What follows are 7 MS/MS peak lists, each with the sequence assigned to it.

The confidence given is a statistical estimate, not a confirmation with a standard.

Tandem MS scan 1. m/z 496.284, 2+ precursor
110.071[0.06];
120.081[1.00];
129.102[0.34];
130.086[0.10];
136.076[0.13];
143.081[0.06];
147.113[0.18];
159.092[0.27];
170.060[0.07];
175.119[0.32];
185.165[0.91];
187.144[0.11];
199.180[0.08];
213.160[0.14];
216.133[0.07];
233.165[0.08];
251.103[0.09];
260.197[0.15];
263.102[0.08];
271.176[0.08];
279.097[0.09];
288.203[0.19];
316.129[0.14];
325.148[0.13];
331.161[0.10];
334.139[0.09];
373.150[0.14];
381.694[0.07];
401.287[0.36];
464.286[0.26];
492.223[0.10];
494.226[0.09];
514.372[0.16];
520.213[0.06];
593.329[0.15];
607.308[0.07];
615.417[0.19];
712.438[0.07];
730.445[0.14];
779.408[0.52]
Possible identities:
#1 VIWEGFLK	0.99
Matched intensity: 60%; Measured neutral mass: 990.553 Da; Order not shown by the fragments: V1-I2, G5-F6
Peak annotations: 147.113 -> y1; 260.197 -> y2; 464.286 -> y4; 593.329 -> y5; 779.408 -> y6; 213.160 -> b2; 129.102 -> y1-H2O; 130.086 -> y1-NH3; 381.694 -> y6-NH3²⁺; 185.165 -> a2; 316.129 -> int(WE); 334.139 -> int(EGF); 373.150 -> int(WEG); 120.081 -> imm(F); 159.092 -> imm(W)

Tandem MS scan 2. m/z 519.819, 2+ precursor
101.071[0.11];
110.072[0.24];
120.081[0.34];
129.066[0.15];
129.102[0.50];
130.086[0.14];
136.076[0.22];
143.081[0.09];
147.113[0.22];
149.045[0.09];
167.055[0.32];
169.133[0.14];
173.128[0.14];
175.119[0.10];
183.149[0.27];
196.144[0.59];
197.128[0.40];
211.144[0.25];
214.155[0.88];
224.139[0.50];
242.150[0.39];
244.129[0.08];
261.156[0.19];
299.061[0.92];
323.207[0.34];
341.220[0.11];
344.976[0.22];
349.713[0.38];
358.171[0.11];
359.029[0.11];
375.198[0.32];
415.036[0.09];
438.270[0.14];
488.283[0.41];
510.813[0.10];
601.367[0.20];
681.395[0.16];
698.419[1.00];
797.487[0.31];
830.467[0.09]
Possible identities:
#1 QIVPLLNNK	0.99
Matched intensity: 67%; Measured neutral mass: 1037.623 Da; Order not shown by the fragments: Q1-I2
Peak annotations: 147.113 -> y1; 261.156 -> y2; 375.198 -> y3; 488.283 -> y4; 601.367 -> y5; 698.419 -> y6; 349.713 -> y6²⁺; 797.487 -> y7; 242.150 -> b2; 341.220 -> b3; 438.270 -> b4; 129.102 -> y1-H2O; 130.086 -> y1-NH3; 244.129 -> y2-NH3; 358.171 -> y3-NH3; 681.395 -> y6-NH3; 224.139 -> b2-H2O; 323.207 -> b3-H2O; 101.071 -> a1; 214.155 -> a2; 510.813 -> prec-H2O²⁺; 169.133 -> int(VP-CO); 183.149 -> int(PL-CO); 197.128 -> int(VP); 211.144 -> int(PL)

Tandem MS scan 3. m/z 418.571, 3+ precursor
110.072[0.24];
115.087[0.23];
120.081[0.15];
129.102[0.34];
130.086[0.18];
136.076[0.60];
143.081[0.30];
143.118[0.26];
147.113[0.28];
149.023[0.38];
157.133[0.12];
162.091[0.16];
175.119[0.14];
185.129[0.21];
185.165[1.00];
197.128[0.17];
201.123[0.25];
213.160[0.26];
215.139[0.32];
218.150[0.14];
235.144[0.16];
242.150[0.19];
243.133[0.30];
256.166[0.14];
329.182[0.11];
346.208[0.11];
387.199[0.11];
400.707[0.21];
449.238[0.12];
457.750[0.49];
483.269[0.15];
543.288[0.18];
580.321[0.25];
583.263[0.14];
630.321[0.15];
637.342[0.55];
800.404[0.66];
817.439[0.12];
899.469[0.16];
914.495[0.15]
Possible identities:
#1 VLAAVYGPHQAK	0.99
Matched intensity: 66%; Measured neutral mass: 1252.691 Da; Order not shown by the fragments: V1-L2
Peak annotations: 147.113 -> y1; 218.150 -> y2; 346.208 -> y3; 483.269 -> y4; 580.321 -> y5; 637.342 -> y6; 800.404 -> y7; 400.707 -> y7²⁺; 899.469 -> y8; 213.160 -> b2; 129.102 -> y1-H2O; 130.086 -> y1-NH3; 201.123 -> y2-NH3; 329.182 -> y3-NH3; 185.165 -> a2; 115.087 -> int(AA-CO); 143.081 -> int(AA); 157.133 -> int(LA-CO); 185.129 -> int(LA); 242.150 -> int(AAV); 256.166 -> int(LAA); 110.072 -> imm(H); 136.076 -> imm(Y)

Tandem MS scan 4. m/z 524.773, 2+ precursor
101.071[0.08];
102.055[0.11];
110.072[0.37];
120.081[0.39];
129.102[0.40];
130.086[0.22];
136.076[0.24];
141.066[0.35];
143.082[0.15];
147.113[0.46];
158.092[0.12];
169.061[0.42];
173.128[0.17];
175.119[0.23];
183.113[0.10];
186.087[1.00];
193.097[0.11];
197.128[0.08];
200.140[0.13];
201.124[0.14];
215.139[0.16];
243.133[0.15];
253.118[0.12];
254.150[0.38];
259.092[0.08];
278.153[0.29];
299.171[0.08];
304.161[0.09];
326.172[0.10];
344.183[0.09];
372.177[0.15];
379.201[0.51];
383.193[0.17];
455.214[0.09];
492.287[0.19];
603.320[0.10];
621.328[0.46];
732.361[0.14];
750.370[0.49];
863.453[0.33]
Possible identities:
#1 ANLEEITMK	0.99
Matched intensity: 65%; Measured neutral mass: 1047.531 Da; Order not shown by the fragments: A1-N2
Peak annotations: 147.113 -> y1; 278.153 -> y2; 379.201 -> y3; 492.287 -> y4; 621.328 -> y5; 750.370 -> y6; 863.453 -> y7; 186.087 -> b2; 299.171 -> b3; 129.102 -> y1-H2O; 130.086 -> y1-NH3; 603.320 -> y5-H2O; 732.361 -> y6-H2O; 169.061 -> b2-NH3; 158.092 -> a2; 197.128 -> int(IT-H2O); 215.139 -> int(IT); 243.133 -> int(LE); 259.092 -> int(EE); 326.172 -> int(EIT-H2O); 344.183 -> int(EIT); 372.177 -> int(LEE); 102.055 -> imm(E)

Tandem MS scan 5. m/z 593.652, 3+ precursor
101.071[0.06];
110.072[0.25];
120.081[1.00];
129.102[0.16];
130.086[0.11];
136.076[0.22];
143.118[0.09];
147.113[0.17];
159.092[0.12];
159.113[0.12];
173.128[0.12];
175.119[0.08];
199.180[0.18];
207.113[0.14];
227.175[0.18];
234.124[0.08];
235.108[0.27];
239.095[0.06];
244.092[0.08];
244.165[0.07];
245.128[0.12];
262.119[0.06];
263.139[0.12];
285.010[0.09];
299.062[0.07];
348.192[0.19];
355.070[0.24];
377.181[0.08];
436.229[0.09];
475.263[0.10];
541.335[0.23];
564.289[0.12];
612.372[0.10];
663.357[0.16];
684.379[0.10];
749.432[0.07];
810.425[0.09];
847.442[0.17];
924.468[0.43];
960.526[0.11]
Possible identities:
#1 QDAVAFGEIVHAPPSLK	0.90
Matched intensity: 36%; Measured neutral mass: 1777.934 Da; Order not shown by the fragments: Q1-D2, A3-V10, P13-L16
Peak annotations: 147.113 -> y1; 541.335 -> y5; 612.372 -> y6; 749.432 -> y7; 244.092 -> b2; 129.102 -> y1-H2O; 130.086 -> y1-NH3; 101.071 -> a1; 110.072 -> imm(H); 120.081 -> imm(F)

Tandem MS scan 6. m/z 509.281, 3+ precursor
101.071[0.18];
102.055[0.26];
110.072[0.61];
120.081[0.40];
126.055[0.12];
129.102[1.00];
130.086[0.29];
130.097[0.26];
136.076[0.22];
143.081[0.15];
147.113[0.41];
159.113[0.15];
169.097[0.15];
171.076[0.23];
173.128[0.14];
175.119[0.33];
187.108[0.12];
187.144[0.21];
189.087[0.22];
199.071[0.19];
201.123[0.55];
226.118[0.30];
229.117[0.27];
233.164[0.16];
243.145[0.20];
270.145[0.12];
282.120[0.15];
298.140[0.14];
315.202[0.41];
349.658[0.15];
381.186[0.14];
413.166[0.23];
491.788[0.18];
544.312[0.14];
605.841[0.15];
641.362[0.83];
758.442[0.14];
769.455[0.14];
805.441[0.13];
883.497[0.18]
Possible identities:
#1 ESVDIVNKPTGAPAK	0.99
Matched intensity: 63%; Measured neutral mass: 1524.821 Da; Order not shown by the fragments: E1-V3, D4-I5, T10-A12, P13-A14
Peak annotations: 147.113 -> y1; 315.202 -> y3; 544.312 -> y6; 641.362 -> y7; 769.455 -> y8; 883.497 -> y9; 491.788 -> y10²⁺; 605.841 -> y12²⁺; 129.102 -> y1-H2O; 130.086 -> y1-NH3; 201.123 -> y2-NH3; 199.071 -> b2-H2O; 298.140 -> b3-H2O; 413.166 -> b4-H2O; 102.055 -> a1; 189.087 -> a2; 159.113 -> int(SV-CO); 169.097 -> int(AP); 187.108 -> int(SV); 226.118 -> int(GAP); 229.117 -> int(DI); 243.145 -> int(NK)

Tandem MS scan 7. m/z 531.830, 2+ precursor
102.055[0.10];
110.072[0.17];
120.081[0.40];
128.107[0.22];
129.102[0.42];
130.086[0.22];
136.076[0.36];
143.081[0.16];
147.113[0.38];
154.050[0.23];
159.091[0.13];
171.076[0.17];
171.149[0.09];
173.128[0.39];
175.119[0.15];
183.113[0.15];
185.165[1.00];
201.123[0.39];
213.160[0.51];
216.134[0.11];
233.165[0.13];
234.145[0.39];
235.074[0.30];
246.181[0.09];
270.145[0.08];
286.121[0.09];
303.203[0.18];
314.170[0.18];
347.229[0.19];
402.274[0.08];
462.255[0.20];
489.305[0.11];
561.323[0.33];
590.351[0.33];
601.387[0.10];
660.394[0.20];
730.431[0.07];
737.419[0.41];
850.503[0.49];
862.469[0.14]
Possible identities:
#1 LVIFTSVGVK	0.99
Matched intensity: 47%; Measured neutral mass: 1061.645 Da; Order not shown by the fragments: L1-V2
Peak annotations: 147.113 -> y1; 246.181 -> y2; 303.203 -> y3; 402.274 -> y4; 489.305 -> y5; 590.351 -> y6; 737.419 -> y7; 850.503 -> y8; 213.160 -> b2; 129.102 -> y1-H2O; 130.086 -> y1-NH3; 185.165 -> a2; 120.081 -> imm(F)

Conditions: The sample originates from Drosophila melanogaster. The digestion used trypsin. Spectra were acquired by HCD fragmentation; the instrument was Q Exactive.